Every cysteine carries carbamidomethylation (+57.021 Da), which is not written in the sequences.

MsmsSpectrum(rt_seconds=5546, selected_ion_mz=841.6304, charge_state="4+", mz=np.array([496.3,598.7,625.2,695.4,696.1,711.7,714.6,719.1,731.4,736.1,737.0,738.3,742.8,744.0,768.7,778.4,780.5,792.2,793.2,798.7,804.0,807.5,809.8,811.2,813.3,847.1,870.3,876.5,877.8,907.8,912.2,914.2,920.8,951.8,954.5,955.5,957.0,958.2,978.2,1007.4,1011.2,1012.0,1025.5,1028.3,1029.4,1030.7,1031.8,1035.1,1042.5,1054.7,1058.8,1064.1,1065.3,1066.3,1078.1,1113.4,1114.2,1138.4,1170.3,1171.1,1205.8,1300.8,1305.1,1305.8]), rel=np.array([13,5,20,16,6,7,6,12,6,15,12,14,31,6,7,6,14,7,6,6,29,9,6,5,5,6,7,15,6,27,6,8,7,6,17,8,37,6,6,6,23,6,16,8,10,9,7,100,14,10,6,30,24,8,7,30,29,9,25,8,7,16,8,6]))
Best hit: NYGPEAHEHPDFVM[Oxidation]LSNEAAIAESLEYASR
Confidence: good, 90%
Molecular formula: C146H215N39O51S
Calculated monoisotopic mass: 3362.5150 Da
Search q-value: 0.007
Protein's organism: Mesomycoplasma hyopneumoniae
Order not fixed by the main ion series: N1-S16, N17-E18, E23-S24
Assignments: 496.3 -> y4 | 625.2 -> y5 | 695.4 -> b18^3+ | 719.1 -> b19^3+ | 738.3 -> y6 | 742.8 -> b20^3+ | 780.5 -> b21^3+ | 920.8 -> b16^2+ | 954.5 -> y8 | 955.5 -> y8 M+1 | 957.0 -> b26^3+ | 1011.2 -> b27^3+ | 1025.5 -> y9 | 1035.1 -> b28^3+ | 1042.5 -> b18^2+ | 1064.1 -> b29^3+ | 1113.4 -> b20^2+ | 1138.4 -> y10 | 1170.3 -> b21^2+

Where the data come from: The study's record names Mesomycoplasma hyopneumoniae 232 and Mycoplasma feriruminatoris. Sample details: strain: 232; material: cells; medium: Hayflick medium without glucose with 0.5% sodium pyruvate; time: 48 h growth. The digesting enzyme was trypsin. Acquired on LTQ Orbitrap Velos with CID. Fragment masses are of low resolution, good to about 0.5 m/z.